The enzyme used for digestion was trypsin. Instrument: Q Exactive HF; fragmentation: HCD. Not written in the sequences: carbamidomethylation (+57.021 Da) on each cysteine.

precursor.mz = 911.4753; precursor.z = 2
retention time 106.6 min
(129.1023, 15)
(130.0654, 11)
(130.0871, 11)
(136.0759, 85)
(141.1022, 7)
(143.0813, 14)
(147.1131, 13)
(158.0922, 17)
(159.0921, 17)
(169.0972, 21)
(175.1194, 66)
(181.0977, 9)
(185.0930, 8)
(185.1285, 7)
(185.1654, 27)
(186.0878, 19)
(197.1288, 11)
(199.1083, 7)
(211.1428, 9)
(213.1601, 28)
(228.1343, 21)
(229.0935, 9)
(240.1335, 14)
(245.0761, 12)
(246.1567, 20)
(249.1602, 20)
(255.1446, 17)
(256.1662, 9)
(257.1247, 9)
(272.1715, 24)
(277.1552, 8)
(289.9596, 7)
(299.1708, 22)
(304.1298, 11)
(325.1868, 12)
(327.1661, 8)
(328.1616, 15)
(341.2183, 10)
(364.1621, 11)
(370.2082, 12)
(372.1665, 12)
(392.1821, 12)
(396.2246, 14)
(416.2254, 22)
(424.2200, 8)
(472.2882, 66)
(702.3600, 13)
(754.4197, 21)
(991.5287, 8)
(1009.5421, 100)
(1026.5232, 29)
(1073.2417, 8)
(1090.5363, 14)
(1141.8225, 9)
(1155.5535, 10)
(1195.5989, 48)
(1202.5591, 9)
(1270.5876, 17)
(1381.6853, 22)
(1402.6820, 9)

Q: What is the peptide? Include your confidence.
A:
1) AALNAWGEPSAPAAVGSPR (almost certain)

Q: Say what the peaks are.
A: 175.1194 = y(1); 272.1715 = y(2); 416.2254 = y(4); 754.4197 = y(8); 1009.5421 = y(11); 1195.5989 = y(13); 1381.6853 = y(14); 143.0813 = b(2); 256.1662 = b(3); 370.2082 = b(4); 158.0922 = y(1)-NH3; 255.1446 = y(2)-NH3; 991.5287 = y(11)-H2O; 424.2200 = b(5)-NH3; 228.1343 = internal AVG; 240.1335 = internal APA; 299.1708 = internal ALN; 327.1661 = internal SAPA; 372.1665 = internal NAW; 396.2246 = internal PAAVG; 159.0921 = immonium W

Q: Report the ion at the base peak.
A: It is y(11) at m/z 1009.5421: the last 11 residues (PSAPAAVGSPR), charge 1+.

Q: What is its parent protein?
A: Uncharacterized protein (CHLRE_09g389150v5, A0A2K3DDM6), residues 77 to 95.